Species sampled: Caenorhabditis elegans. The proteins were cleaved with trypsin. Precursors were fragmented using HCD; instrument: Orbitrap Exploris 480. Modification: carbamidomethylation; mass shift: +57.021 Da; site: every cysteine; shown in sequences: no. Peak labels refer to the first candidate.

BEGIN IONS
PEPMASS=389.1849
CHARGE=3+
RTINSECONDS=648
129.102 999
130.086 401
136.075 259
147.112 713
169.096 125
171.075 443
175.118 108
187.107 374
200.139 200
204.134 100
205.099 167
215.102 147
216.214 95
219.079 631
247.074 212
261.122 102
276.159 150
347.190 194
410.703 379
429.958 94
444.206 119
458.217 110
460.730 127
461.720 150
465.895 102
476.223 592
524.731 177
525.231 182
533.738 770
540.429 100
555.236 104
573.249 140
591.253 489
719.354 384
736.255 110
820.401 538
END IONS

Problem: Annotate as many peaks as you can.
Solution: 147.112 -> y(1) +K; 347.190 -> y(3) +AE; 591.253 -> y(5) +DE; 719.354 -> y(6) +K; 820.401 -> y(7) +T; 410.703 -> y(7)^2; 476.223 -> y(8)^2 +M; 533.738 -> y(9)^2 +D; 215.102 -> b(2) +VD; 129.102 -> y(1)-H2O; 130.086 -> y(1)-NH3; 458.217 -> y(4)-H2O; 573.249 -> y(5)-H2O; 524.731 -> y(9)-H2O^2; 525.231 -> y(9)-NH3^2; 187.107 -> a(2); 219.079 -> int DM-CO; 247.074 -> int DM; 444.206 -> int KDEA

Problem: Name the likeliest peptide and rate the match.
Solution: VDMTKDEAEK
Conf.: confident, 99%

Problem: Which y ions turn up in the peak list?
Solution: y1, y3, y5, y6, y7, y8 and y9.

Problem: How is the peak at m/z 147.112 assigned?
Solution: At m/z 147.112: y(1), corresponding to the last residue (K), charge 1+.